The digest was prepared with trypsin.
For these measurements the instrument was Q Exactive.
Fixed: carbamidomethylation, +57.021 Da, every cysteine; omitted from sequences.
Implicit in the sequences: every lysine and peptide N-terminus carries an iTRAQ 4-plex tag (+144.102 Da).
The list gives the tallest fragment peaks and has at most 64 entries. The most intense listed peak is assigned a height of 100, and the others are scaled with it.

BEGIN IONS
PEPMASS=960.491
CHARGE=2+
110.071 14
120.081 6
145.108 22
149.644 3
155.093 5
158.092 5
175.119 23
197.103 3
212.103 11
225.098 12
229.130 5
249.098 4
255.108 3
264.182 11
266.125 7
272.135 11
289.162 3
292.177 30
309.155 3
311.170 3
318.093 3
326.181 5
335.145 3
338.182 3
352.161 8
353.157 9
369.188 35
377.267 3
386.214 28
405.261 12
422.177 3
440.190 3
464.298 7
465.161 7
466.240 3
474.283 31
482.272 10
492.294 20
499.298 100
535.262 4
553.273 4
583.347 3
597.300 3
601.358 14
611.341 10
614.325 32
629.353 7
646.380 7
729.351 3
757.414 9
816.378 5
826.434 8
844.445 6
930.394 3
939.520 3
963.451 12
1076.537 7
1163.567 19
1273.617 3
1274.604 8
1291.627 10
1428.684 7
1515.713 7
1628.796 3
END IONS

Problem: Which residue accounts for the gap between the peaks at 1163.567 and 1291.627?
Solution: Delta = 128.060; match: glutamine (Q) (residue mass 128.059).

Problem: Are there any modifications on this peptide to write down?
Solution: No.

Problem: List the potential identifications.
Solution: FLSHQSIFSDDLPNR - confident

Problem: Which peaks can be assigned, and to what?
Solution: {"110.071": "imm(H)", "120.081": "imm(F)", "145.108": "tag ion", "158.092": "y1-NH3", "175.119": "y1", "197.103": "internal-SH-CO", "212.103": "internal-PN", "225.098": "internal-SH", "264.182": "a1", "266.125": "internal-HQ", "272.135": "y2-NH3", "289.162": "y2", "292.177": "b1", "318.093": "internal-SDD", "335.145": "internal-SHQ-H2O", "338.182": "internal-LSH", "353.157": "internal-SHQ", "369.188": "y3-NH3", "377.267": "a2", "386.214": "y3", "405.261": "b2", "440.190": "internal-SHQS", "464.298": "a3", "465.161": "internal-FSDD", "466.240": "internal-LSHQ", "474.283": "b3-H2O", "482.272": "y4-NH3", "492.294": "b3", "499.298": "y4", "597.300": "y5-NH3", "601.358": "a4", "611.341": "b4-H2O", "614.325": "y5", "629.353": "b4", "729.351": "y6", "757.414": "b5", "816.378": "y7", "826.434": "b6-H2O", "844.445": "b6", "939.520": "b7-H2O", "963.451": "y8", "1076.537": "y9", "1163.567": "y10", "1273.617": "y11-H2O", "1274.604": "y11-NH3", "1291.627": "y11", "1428.684": "y12", "1515.713": "y13", "1628.796": "y14"}

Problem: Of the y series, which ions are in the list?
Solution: y1, y2, y3, y4, y5, y6, y7, y8, y9, y10, y11, y12, y13 and y14.